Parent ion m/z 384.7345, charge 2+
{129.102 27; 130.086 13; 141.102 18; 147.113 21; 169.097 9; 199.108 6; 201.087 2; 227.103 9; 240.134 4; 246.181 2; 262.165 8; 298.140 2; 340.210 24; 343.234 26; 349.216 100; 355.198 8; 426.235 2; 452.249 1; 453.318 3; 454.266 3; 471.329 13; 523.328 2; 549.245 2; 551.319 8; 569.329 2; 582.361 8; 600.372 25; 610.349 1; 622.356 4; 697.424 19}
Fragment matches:
mz,ion
147.113,y1
246.181,y2
343.234,y3
471.329,y4
600.372,y5
697.424,y6
349.216,y6++
169.097,b2
298.140,b3
426.235,b4
622.356,b6
129.102,y1-H2O
130.086,y1-NH3
453.318,y4-H2O
582.361,y5-H2O
340.210,y6-H2O++
141.102,a2
199.108,int PE-CO
227.103,int PE
355.198,int PEK
452.249,int PEKP
454.266,int EKPV
551.319,int PEKPV
Likeliest peptide: APEKPVK
Posterior probability: 99%
Elemental formula: C35H61N9O10
Matched intensity: 95%
Bonds covered: 6 of 6
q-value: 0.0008
Precursor neutral mass: 767.454 Da
Order not shown by the fragments: none

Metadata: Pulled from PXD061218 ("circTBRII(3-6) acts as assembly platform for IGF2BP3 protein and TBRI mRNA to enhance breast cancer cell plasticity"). The biological source of the sample is Homo sapiens. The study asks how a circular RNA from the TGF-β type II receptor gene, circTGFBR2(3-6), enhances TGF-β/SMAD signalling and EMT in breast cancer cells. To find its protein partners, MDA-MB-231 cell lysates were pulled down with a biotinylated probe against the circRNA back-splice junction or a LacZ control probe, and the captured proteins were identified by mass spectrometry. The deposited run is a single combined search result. Experimental condition: strain: MDA-MB-231; material: cell lysate; extract: RNA pull-down with biotinylated antisense probe, on-bead tryptic digest. The digesting enzyme was trypsin. Peptides were fragmented with HCD and the spectra were recorded on Orbitrap Exploris 480.